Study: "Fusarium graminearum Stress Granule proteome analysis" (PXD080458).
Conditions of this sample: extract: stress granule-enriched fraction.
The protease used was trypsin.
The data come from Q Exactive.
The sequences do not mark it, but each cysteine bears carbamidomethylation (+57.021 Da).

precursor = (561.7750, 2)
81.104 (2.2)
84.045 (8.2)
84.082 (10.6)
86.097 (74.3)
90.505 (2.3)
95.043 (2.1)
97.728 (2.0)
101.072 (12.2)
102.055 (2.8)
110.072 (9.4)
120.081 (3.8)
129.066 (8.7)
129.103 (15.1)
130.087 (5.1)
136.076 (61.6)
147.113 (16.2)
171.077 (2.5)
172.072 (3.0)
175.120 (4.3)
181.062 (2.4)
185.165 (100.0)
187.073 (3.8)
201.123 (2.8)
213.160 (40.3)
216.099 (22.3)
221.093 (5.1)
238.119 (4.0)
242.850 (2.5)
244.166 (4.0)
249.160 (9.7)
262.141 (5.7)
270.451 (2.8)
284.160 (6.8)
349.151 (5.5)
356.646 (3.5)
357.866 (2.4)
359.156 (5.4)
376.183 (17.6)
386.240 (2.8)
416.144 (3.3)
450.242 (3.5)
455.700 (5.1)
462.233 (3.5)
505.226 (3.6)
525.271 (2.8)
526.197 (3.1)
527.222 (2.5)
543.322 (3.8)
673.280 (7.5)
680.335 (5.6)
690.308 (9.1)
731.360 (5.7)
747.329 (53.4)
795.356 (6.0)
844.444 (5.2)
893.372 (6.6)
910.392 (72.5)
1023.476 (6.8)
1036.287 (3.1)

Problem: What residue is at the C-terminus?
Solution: K, lysine.

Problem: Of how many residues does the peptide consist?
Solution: Residue count: 10.

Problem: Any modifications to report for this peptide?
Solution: No modifications to list.

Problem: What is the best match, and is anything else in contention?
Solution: VLYGQGENDK
Confidence in the match: almost certain
Alternative assignments: n/a

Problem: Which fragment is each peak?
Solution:
- 84.045: immonium E-H2O
- 84.082: immonium K-NH3
- 86.097: immonium L/I
- 101.072: immonium Q
- 102.055: immonium E
- 129.103: y1-H2O
- 130.087: y1-NH3
- 136.076: immonium Y
- 147.113: y1
- 185.165: a2
- 187.073: int(GE)
- 213.160: b2
- 221.093: int(YG)
- 262.141: y2
- 349.151: int(YGQ)
- 359.156: y3-NH3
- 376.183: y3
- 416.144: int(GEND)
- 455.700: y8++
- 462.233: int(LYGQ)
- 505.226: y4
- 673.280: y6-NH3
- 690.308: y6
- 747.329: y7
- 893.372: y8-NH3
- 910.392: y8
- 1023.476: y9